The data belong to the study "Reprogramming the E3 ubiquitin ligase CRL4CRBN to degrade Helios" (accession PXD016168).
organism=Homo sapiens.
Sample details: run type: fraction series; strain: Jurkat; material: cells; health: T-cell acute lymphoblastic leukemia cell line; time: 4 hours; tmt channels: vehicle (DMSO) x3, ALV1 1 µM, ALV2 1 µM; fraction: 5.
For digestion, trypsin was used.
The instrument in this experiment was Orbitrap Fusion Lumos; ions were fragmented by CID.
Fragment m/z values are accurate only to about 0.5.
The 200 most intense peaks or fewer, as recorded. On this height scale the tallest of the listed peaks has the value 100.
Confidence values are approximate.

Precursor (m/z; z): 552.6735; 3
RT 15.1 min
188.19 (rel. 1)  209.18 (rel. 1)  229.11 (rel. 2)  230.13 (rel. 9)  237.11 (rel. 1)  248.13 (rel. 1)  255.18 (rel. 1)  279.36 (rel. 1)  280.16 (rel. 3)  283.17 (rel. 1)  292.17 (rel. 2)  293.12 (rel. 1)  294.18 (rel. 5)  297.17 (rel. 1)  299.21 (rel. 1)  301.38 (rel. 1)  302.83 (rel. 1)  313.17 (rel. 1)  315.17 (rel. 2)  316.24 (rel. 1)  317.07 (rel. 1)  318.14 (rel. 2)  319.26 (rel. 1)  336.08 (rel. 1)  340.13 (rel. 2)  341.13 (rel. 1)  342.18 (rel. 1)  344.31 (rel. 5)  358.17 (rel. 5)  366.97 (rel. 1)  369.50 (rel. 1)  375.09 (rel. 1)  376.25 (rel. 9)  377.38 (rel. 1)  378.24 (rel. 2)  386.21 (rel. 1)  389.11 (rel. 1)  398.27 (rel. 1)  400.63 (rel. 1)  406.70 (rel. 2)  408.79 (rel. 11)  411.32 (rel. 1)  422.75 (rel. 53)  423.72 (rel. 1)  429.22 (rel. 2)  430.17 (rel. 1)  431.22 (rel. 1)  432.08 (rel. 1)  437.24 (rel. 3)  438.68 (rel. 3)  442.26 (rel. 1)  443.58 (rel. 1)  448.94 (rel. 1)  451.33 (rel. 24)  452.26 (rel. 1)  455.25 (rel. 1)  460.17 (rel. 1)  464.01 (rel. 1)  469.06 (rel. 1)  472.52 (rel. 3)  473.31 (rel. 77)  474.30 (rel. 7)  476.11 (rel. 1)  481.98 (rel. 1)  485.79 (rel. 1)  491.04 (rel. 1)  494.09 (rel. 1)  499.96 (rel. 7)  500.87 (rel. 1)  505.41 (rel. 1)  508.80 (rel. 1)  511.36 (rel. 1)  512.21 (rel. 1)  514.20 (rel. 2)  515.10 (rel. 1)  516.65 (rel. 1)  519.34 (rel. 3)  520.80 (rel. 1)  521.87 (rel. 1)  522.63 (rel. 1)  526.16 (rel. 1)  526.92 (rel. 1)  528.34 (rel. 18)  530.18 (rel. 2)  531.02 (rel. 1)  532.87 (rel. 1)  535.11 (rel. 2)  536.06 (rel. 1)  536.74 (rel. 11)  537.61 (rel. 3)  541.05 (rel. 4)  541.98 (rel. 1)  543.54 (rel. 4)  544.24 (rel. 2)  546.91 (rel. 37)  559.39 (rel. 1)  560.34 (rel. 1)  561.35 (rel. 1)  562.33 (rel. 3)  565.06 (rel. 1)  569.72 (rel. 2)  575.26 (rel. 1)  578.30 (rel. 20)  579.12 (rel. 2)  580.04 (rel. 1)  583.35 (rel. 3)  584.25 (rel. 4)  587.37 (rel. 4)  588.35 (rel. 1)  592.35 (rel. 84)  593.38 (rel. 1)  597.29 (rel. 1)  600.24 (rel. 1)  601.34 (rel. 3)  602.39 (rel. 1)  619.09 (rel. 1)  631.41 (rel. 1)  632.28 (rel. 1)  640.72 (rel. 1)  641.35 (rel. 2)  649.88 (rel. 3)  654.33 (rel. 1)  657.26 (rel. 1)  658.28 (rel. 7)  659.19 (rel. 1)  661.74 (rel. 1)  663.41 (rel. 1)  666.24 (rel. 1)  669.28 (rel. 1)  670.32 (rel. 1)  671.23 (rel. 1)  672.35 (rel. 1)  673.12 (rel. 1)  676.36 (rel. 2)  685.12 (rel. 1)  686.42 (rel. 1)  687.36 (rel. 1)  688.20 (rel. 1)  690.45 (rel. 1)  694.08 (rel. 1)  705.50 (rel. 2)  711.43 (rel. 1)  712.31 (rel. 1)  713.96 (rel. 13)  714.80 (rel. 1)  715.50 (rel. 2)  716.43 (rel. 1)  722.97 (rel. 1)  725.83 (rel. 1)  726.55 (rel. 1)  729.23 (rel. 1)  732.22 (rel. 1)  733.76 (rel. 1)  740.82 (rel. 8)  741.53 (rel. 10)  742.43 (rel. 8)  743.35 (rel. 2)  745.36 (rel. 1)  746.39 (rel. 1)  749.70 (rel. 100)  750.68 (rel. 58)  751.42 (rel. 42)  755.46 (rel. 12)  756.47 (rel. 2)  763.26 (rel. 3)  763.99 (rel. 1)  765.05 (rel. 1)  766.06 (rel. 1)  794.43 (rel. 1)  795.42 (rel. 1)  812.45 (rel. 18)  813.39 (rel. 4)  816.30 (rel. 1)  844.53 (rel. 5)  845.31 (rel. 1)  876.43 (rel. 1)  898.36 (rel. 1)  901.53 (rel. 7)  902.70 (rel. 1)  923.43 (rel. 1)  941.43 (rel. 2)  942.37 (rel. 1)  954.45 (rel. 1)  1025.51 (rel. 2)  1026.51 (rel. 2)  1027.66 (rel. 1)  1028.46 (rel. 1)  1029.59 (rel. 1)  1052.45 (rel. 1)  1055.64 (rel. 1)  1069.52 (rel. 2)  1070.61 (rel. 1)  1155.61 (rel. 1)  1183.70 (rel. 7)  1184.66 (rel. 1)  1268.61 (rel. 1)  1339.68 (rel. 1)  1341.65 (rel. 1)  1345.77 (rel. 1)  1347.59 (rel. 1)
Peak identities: b1 2+ at 294.18, y1 at 376.25, y1 isotope at 377.38, b3 2+ at 422.75, b4 2+ at 451.33, y2 at 473.31, y2 isotope at 474.30, b5 2+ at 499.96, b6-H2O 2+ at 519.34, b6 2+ at 528.34, prec-H2O 3+ at 546.91, b1 at 587.37, b1 isotope at 588.35, b7 2+ at 592.35, y3 at 601.34, y3 isotope at 602.39, y4 at 658.28, y4 isotope at 659.19, b2 at 715.50, b2 isotope at 716.43, y5 at 755.46, y5 isotope at 756.47, y6 at 812.45, y6 isotope at 813.39, b3 at 844.53, b4 at 901.53, b4 isotope at 902.70, y7 at 941.43, y7 isotope at 942.37, y8 at 1069.52, y8 isotope at 1070.61, b7 at 1183.70, b7 isotope at 1184.66
Suggested sequence: (+229.16)-K(+229.16)QEGPGQPK(+229.16)
Match probability: 0.99
Molecular formula: C65[13C]12H129N16[15N]3O20 | Matched intensity: 47% | Source protein: PRKR-interacting protein 1 (PRKRIP1, Q9H875) | Protein positions: 150-158